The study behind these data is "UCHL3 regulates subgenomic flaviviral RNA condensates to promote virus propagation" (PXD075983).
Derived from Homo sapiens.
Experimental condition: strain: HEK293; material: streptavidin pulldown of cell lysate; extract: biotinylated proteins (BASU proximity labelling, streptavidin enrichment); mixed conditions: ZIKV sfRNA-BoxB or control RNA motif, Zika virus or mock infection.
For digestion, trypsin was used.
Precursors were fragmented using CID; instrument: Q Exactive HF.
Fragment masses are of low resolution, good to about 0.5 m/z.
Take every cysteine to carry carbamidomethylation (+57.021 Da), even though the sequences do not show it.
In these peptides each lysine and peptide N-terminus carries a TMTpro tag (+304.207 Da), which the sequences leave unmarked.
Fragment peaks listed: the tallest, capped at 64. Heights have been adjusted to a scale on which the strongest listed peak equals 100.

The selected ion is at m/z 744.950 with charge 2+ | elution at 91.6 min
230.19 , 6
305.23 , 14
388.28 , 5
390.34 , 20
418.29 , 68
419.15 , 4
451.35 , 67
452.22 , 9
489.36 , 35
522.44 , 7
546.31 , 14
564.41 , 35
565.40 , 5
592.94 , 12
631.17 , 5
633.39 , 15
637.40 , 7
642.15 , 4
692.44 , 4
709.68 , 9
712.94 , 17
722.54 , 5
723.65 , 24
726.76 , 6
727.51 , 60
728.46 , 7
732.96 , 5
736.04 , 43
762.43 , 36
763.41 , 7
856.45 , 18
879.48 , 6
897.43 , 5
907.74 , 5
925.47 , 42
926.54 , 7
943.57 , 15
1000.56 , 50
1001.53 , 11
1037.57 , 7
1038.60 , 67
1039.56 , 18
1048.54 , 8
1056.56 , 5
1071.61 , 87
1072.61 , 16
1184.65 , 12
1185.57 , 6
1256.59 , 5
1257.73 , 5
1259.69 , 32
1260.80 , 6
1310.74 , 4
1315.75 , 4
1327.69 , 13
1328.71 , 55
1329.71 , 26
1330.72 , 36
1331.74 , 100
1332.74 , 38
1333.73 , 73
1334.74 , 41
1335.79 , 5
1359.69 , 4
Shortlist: {"QLSEYLK": "probable, 90%", "LQSEYLK": "unlikely, 10%"}
Calculated monoisotopic mass: 1487.8845 Da | Bonds covered: 6 of 6 | From protein: Lactoperoxidase (LPO, P22079) | Protein positions: 69-75
Fragment ions (first sequence): y1 = 451.35, y1 iso1 = 452.22, b2 = 546.31, y2 = 564.41, y2 iso1 = 565.40, b3 = 633.39, y3 = 727.51, y3 iso1 = 728.46, parent-H2O++ = 736.04, b4 = 762.43, b4 iso1 = 763.41, y4 = 856.45, a5 = 897.43, b5 = 925.47, y5 = 943.57, b6 = 1038.60, y6 = 1056.56